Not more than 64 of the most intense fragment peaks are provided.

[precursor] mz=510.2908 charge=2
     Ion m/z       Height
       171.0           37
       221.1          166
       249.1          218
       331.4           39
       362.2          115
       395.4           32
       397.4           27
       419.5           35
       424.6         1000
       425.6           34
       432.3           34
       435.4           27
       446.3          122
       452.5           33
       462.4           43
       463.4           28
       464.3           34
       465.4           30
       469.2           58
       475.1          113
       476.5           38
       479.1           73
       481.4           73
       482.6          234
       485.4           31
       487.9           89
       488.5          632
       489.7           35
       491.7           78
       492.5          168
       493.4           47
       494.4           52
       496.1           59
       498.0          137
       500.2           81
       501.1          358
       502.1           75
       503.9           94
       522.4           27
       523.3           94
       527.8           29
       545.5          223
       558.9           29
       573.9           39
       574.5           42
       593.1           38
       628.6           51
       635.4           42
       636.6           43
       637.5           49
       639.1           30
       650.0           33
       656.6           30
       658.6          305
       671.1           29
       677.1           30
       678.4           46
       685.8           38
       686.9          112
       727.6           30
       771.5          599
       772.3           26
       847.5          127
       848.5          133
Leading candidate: TFIIVDPSK (very strong)
Monoisotopic mass: 1018.5699 Da; Mass error: -2.8 ppm; Share of listed intensity explained: 34%; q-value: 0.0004; Order not fixed by the main ion series: T1-F2, P7-K9
Annotated peaks:
y3	331.4
y4	446.3
y5	545.5
y6	658.6
y7	771.5
b2	249.1
b3	362.2
b4	475.1
b5	574.5
a2	221.1
prec-H2O 2+	501.1

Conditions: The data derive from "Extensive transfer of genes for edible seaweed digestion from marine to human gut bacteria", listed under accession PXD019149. The sample originates from Bacteroides thetaiotaomicron. The sample: strain: 3731. Proteins were digested with trypsin. Instrument used: LTQ Orbitrap Classic. Fragmentation used: CID. Fragment tolerance: 0.5 m/z.